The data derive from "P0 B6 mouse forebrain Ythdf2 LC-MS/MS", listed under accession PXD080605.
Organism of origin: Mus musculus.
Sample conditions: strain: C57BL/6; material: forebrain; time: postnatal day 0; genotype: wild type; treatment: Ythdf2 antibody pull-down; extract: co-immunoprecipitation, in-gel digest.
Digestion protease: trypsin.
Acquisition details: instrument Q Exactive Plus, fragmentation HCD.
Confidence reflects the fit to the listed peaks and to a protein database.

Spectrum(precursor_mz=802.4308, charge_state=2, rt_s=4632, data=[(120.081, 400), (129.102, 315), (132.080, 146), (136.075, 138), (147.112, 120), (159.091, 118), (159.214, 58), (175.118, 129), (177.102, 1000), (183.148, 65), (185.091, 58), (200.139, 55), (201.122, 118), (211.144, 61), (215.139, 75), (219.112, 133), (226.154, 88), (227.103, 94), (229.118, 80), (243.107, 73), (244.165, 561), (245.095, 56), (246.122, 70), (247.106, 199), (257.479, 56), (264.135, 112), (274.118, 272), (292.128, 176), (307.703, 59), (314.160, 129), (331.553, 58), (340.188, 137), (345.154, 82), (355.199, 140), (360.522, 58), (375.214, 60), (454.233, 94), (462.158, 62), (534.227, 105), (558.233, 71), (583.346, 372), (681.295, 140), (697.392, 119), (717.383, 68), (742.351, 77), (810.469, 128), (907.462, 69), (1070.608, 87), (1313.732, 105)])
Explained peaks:
  147.112 y1+ +K
  244.165 y2+ +P
  583.346 y5+ +PLE
  697.392 y6+ +N
  810.469 y7+ +I
  1070.608 y9+ +FL
  292.128 b2+ +[Carbamidomethyl]-FS
  534.227 b5+ +AGN
  681.295 b6+ +F
  907.462 b8+ +LI
  129.102 y1-H2O+
  226.154 y2-H2O+
  355.199 y3-H2O+
  274.118 b2-H2O+
  345.154 b3-H2O+
  177.102 a1+
  264.135 a2+
  183.148 internal PL-CO
  211.144 internal PL
  227.103 internal EP
  243.107 internal AGN
  340.188 internal PLE
  120.081 immonium F
Best hit: [Carbamidomethyl]-FSAGNFLINPLEPK (70%)